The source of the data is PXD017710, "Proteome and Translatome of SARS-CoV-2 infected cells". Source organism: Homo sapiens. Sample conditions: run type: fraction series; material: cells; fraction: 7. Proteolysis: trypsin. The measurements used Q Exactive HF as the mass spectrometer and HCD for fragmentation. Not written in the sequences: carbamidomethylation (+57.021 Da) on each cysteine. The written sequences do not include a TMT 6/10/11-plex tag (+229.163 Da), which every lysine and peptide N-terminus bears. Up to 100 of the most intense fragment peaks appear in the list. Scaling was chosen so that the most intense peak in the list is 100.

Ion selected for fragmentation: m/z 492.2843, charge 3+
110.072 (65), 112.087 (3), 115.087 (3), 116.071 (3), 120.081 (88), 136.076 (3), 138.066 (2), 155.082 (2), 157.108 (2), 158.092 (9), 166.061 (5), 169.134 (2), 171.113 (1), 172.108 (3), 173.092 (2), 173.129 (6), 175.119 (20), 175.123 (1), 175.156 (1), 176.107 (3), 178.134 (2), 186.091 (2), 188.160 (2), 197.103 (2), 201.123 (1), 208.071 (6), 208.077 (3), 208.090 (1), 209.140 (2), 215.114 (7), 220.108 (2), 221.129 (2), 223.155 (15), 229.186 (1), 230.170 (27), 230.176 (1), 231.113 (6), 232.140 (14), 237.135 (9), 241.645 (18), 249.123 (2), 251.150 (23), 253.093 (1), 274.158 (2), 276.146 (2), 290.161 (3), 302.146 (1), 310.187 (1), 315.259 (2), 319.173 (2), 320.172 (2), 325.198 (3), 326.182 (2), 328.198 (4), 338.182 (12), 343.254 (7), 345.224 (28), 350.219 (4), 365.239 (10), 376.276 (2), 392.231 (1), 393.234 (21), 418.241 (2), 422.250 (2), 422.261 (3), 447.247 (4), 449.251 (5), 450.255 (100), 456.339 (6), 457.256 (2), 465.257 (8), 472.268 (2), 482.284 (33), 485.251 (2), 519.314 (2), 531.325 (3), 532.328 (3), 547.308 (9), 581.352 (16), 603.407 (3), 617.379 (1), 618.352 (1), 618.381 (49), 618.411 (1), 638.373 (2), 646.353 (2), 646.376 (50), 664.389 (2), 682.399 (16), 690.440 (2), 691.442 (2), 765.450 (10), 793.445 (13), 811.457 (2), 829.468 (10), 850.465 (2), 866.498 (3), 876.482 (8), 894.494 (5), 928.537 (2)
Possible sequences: {"YGPVFTVHLGR": "99%"}
Calculated mass: 1473.8295 Da | Precursor mass error: +1.0 ppm | Intensity explained: 86% | Backbone bonds with an ion: 10 of 10 | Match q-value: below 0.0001 | Protein: Cytochrome P450 2W1 (CYP2W1, Q8TAV3) | Location: 63-73 | Species: Homo sapiens | Order not fixed by the main ion series: none
Peak identities: 175.12 = y1; 232.14 = y2; 345.22 = y3; 482.28 = y4; 241.65 = y4^2+; 581.35 = y5; 682.40 = y6; 829.47 = y7; 928.54 = y8; 393.23 = b1; 450.26 = b2; 547.31 = b3; 646.38 = b4; 793.45 = b5; 894.49 = b6; 157.11 = y1-H2O; 158.09 = y1-NH3; 215.11 = y2-NH3; 328.20 = y3-NH3; 465.26 = y4-NH3; 664.39 = y6-H2O; 811.46 = y7-H2O; 876.48 = b6-H2O; 365.24 = a1; 422.26 = a2; 519.31 = a3; 618.38 = a4; 765.45 = a5; 866.50 = a6; 155.08 = internal-GP; 171.11 = internal-LG; 173.13 = internal-TV-CO; 201.12 = internal-TV; 209.14 = internal-VH-CO; 221.13 = internal-FT-CO; 223.16 = internal-HL-CO; 231.11 = internal-FT-H2O; 237.14 = internal-VH; 249.12 = internal-FT; 251.15 = internal-HL; 320.17 = internal-TVH-H2O; 338.18 = internal-TVH; 350.22 = internal-VHL; 485.25 = internal-FTVH; 110.07 = Imm-H; 112.09 = Imm-R-NH3; 120.08 = Imm-F; 136.08 = Imm-Y; 230.17 = whole tag
Likely also present: LLFSHDLVSGR, charge 3, m/z 491.62; its peaks: 319.17 = y3; 418.24 = y4; 456.34 = b2; 531.33 = y5; 603.41 = b3; 646.35 = y6; 690.44 = b4